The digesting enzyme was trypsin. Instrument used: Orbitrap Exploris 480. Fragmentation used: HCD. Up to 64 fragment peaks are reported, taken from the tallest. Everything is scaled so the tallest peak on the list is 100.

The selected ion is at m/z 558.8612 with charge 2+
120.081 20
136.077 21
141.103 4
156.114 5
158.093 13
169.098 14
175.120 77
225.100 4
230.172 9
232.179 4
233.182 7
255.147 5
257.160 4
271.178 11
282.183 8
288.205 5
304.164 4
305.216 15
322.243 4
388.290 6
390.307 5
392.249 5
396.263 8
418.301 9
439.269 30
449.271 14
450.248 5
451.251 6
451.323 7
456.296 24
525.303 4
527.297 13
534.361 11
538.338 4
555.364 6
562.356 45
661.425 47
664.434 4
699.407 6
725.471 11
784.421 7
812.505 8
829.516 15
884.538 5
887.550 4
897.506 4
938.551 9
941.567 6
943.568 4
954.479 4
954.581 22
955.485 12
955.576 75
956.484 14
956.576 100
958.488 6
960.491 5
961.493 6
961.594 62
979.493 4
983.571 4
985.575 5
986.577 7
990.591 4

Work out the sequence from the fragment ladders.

The precursor, m/z 558.8612 with charge state 2+, has neutral mass 1115.708 Da.

Take water plus a proton (19.018) as the start and read the y series from the C-terminus:
y1 175.120: +156.102 = R
y2 288.205: +113.085 = L/I
y4 456.296: +168.091 = a gap consistent with A + P
y5 555.364: +99.068 = V
y7 725.471: +170.107 = a gap consistent with A + V, or G + L/I
Intact peptide (MH+) less the final y ion: 391.24 = S with the terminal +304.21

b ions read from the N-terminal end; the starting point is a proton (1.007):
b1 392.249: +391.242 = S with the terminal +304.21
b2 449.271: +57.022 = G
b3 562.356: +113.085 = L/I
b4 661.425: +99.069 = V
b6 829.516: +168.091 = a gap consistent with A + P
Last b ion to whole peptide (MH+, less water): 269.19 = a gap consistent with L/I + R

Together the steps give [TMTpro]-SGLV{168.091}LR, with each open stretch written as its mass. L is written for L/I.

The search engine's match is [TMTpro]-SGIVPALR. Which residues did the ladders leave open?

PA accounts for the 168.091 gap (calc. 168.090).
Peptide mass: 1115.699 Da (calculated).

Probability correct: 99%
Ion assignments: 175.120 -> y1, 288.205 -> y2, 456.296 -> y4, 555.364 -> y5, 725.471 -> y7, 392.249 -> b1, 449.271 -> b2, 562.356 -> b3, 661.425 -> b4, 829.516 -> b6, 158.093 -> y1-17, 271.178 -> y2-17, 439.269 -> y4-17, 538.338 -> y5-17, 534.361 -> a3, 282.183 -> int. PAL, 305.216 -> tag ion